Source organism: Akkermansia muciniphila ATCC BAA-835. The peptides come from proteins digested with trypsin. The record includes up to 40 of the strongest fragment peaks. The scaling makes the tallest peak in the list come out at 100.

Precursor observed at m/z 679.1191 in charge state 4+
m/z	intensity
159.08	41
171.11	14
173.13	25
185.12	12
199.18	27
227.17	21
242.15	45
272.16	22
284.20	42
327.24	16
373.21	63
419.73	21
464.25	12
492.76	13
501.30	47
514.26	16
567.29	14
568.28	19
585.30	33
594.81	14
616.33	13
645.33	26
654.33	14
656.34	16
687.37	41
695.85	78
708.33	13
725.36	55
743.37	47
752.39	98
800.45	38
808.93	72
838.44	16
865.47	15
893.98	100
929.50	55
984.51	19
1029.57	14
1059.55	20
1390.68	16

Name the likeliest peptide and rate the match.
SALQNAASIAGLLLTTEC[Carbamidomethyl]VIADKPEK
Conf.: very high

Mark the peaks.
159.08 = b2, 171.11 = int. GL, 242.15 = y4-H2O++, 272.16 = b3, 284.20 = int. GLL, 373.21 = y3, 501.30 = y4, 514.26 = b5, 567.29 = b6-H2O, 568.28 = b6-NH3, 585.30 = b6, 594.81 = y10++, 616.33 = y5, 645.33 = y11++, 656.34 = b7, 687.37 = y6, 695.85 = y12++, 725.36 = b8-H2O, 743.37 = b8, 752.39 = y13++, 800.45 = y7, 808.93 = y14++, 838.44 = b9-H2O, 865.47 = y15++, 893.98 = y16++, 929.50 = y17++, 984.51 = b11, 1029.57 = y19++, 1059.55 = y9, 1390.68 = y12